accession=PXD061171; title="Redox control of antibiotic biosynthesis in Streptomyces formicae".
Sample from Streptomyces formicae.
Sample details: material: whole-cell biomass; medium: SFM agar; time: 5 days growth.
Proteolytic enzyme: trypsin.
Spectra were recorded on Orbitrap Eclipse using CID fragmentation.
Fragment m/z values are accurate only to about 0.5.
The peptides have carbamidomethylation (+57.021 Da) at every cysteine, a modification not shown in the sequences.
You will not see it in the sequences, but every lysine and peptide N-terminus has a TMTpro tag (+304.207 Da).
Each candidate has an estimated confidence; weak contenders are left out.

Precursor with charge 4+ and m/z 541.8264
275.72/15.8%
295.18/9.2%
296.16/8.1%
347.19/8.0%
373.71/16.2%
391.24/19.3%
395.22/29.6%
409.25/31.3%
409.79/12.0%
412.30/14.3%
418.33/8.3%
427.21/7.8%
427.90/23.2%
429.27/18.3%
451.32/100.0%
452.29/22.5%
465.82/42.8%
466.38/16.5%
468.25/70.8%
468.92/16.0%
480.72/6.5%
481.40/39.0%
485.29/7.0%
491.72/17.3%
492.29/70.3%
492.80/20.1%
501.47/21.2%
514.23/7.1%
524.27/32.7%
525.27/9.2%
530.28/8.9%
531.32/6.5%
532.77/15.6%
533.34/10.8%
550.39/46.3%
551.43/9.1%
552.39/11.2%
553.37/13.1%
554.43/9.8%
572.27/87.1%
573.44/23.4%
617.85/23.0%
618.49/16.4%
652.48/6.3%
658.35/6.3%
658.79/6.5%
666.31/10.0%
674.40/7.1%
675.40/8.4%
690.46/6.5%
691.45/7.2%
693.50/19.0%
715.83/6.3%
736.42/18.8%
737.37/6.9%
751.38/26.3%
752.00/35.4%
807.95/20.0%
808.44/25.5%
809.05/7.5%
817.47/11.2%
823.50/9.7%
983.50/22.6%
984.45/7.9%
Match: ADALAALQSAVDALVK
Confidence: strong
Modifications: only the fixed ones
Chemical formula: C84[13C]14H168N20[15N]4O29
Calculated monoisotopic mass: 2163.2760 Da
Share of listed intensity explained: 26%
Backbone bonds with an ion: 7 of 15
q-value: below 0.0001
Protein's organism: Streptomyces formicae
Neutral mass: 2163.276 Da
Fragment annotation: 451.32 -> y1+, 550.39 -> y2+, 409.25 -> b6++, 751.38 -> b13++, 617.85 -> y9++, 452.29 -> y1+ isotope, 807.95 -> b14++, 275.72 -> y2++, 817.47 -> b6+, 533.34 -> y2-NH3+, 551.43 -> y2+ isotope, 675.40 -> b4+, 674.40 -> y10++, 715.83 -> b12++